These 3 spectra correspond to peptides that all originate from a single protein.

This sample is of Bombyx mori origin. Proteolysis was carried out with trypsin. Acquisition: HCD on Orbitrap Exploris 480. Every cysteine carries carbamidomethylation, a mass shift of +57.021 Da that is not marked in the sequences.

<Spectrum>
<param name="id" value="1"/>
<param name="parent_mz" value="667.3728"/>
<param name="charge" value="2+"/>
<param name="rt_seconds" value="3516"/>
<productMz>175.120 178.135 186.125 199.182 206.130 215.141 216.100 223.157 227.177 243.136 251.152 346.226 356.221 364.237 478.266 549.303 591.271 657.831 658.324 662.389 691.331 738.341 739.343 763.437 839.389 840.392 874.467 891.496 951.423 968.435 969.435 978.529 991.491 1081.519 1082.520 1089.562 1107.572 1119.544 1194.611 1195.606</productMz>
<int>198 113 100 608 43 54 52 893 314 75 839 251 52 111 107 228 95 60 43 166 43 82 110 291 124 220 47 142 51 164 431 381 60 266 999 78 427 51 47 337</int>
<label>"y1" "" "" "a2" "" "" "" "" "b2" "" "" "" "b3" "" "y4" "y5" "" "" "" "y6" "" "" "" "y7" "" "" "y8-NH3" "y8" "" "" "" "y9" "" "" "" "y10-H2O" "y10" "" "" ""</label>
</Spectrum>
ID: LLESQTLATTTR - secure, 99%
Another precursor seems to contribute: HLIETFGGAACR, charge 2, m/z 666.33; its peaks: b2 251.152, b3 364.237, y6 591.271, y7 738.341, y8 839.389, y9 968.435, y10 1081.519

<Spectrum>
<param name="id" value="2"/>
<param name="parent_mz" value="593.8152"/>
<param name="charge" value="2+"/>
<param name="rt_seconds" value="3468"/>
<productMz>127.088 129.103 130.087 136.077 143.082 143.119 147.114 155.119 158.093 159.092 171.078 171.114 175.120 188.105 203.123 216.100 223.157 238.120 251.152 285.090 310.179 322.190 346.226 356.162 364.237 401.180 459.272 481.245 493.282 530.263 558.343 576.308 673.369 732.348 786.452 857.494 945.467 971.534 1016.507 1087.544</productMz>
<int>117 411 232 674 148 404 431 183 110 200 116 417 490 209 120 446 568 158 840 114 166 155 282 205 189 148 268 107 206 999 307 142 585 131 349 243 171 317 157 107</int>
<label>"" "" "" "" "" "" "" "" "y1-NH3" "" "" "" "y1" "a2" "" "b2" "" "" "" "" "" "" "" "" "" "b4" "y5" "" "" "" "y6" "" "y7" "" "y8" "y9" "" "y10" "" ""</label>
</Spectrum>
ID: NTNALDVAAAAR - secure, 99%

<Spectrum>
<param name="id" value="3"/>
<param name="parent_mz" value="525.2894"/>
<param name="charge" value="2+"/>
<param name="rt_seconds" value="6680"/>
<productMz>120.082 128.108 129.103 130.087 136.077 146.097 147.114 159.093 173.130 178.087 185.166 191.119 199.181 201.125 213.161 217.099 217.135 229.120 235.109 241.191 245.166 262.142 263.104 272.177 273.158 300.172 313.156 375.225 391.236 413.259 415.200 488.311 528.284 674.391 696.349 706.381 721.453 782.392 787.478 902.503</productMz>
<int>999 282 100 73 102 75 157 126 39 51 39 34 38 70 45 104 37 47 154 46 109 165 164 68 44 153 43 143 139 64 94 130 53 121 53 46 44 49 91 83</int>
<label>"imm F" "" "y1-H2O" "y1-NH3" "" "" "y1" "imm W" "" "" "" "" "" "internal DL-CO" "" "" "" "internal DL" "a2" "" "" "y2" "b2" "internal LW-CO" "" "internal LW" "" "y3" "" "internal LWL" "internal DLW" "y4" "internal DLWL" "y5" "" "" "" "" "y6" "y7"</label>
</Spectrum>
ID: FDLWLIDK - secure, 99%

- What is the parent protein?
  Coiled-coil domain-containing protein 43 (A0A8R2AQ32).

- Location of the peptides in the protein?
  FDLWLIDK (6-13), LLESQTLATTTR (91-102), NTNALDVAAAAR (144-155).

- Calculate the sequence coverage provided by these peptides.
  32/199 residues (16%).